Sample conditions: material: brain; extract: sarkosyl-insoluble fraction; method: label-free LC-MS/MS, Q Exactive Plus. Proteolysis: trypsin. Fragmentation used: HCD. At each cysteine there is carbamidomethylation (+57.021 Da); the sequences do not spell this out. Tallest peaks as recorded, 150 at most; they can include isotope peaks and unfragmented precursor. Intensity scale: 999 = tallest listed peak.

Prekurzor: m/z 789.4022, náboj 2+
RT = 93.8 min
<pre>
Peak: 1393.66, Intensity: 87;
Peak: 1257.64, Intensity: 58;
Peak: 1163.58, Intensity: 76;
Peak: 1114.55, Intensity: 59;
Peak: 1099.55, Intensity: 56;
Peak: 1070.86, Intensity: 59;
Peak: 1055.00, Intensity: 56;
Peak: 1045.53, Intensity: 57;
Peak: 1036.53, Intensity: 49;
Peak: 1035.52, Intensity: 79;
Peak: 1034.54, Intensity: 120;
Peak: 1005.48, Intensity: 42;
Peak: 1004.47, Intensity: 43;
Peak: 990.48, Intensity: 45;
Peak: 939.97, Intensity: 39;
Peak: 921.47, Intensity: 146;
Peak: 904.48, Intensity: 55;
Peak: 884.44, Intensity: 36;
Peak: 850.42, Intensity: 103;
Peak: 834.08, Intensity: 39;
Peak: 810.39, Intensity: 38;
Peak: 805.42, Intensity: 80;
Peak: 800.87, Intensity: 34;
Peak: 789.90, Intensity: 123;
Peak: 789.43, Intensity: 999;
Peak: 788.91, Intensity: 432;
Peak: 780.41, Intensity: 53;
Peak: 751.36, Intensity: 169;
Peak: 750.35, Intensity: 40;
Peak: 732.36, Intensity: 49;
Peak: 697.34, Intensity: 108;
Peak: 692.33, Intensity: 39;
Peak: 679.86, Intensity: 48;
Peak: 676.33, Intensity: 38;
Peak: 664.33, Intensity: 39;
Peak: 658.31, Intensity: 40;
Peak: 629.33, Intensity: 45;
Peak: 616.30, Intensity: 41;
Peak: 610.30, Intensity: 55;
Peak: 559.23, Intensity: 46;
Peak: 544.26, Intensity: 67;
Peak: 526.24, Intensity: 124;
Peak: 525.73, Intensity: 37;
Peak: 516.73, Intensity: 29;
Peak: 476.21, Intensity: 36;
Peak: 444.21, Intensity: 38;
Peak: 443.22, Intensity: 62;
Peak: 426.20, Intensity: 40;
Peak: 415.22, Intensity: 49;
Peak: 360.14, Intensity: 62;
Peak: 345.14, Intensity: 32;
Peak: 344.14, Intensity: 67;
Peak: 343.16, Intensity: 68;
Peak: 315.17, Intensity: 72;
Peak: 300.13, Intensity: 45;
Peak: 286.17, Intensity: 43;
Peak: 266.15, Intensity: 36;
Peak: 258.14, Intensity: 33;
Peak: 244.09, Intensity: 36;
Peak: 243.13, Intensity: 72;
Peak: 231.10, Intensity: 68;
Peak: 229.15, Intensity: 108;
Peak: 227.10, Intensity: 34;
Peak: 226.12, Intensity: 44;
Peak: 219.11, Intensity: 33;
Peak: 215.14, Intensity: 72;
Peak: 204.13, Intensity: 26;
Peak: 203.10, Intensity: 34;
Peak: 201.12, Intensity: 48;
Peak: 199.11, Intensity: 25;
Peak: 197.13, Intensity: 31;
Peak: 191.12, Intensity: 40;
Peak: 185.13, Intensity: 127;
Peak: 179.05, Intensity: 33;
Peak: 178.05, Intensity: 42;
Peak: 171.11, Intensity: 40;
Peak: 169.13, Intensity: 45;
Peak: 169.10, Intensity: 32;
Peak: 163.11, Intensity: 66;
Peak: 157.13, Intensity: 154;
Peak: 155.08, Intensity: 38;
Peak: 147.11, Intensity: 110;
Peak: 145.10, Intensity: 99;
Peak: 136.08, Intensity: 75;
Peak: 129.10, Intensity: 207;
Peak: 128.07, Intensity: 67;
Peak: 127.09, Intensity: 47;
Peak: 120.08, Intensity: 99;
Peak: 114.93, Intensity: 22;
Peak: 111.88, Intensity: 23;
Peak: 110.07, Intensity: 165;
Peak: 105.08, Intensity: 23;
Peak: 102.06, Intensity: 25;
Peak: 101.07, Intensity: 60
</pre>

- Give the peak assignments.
  147.11,y1
664.33,y5
751.36,y6
850.42,y7
921.47,y8
1034.54,y9
1163.58,y10
1393.66,y12
697.34,y12^2
185.13,b2
286.17,b3
415.22,b4
544.26,b5
1045.53,b10
129.10,y1-H2O
258.14,y2-H2O
526.24,b5-H2O
157.13,a2
780.41,precursor-H2O^2
360.14,internal TEE
476.21,internal SMKE
102.06,imm(E)

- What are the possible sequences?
  AITEELAVSMKEEK
Posterior probability: 90%
Competing matches: nothing close

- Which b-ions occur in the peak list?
  b2, b3, b4, b5 and b10.

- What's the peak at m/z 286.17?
  The ion at m/z 286.17 is b3, corresponding to the first 3 residues (AIT), charge 1+.